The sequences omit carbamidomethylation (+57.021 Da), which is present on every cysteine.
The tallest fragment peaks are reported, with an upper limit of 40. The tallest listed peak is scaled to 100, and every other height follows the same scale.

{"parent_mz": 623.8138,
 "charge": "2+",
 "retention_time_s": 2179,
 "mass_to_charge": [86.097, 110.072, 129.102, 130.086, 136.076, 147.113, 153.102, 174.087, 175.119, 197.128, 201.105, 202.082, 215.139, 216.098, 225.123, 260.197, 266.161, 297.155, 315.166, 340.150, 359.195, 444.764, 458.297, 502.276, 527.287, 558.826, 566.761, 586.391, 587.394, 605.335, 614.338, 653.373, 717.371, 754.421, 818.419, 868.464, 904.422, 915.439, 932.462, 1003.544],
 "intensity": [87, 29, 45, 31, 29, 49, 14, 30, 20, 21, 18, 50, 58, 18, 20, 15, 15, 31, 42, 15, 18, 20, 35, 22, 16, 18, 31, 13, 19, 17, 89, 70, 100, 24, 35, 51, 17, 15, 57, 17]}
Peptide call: NSLNTPM(ox)AQVR - 99%
PTMs: oxidation on M7 | Theoretical neutral mass: 1245.6136 Da | Backbone bonds with an ion: 5 of 10 | Taxon: Segatella baroniae
Annotated peaks: y6 = 717.371, L/I immonium = 86.097, y6-64 = 653.373, y8 = 932.462, y8-64 = 868.464, b2 = 202.082, b3 = 315.166, y7 = 818.419, b3-18 = 297.155, a2 = 174.087, y7-64 = 754.421, y1 = 175.119, y8-17 = 915.439

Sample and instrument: Species of origin: Segatella baroniae B14. Sample details: strain: B14; material: cells; medium: M2-B. Peptides were produced with trypsin as the protease. Note that the data were acquired on Q Exactive HF with HCD fragmentation.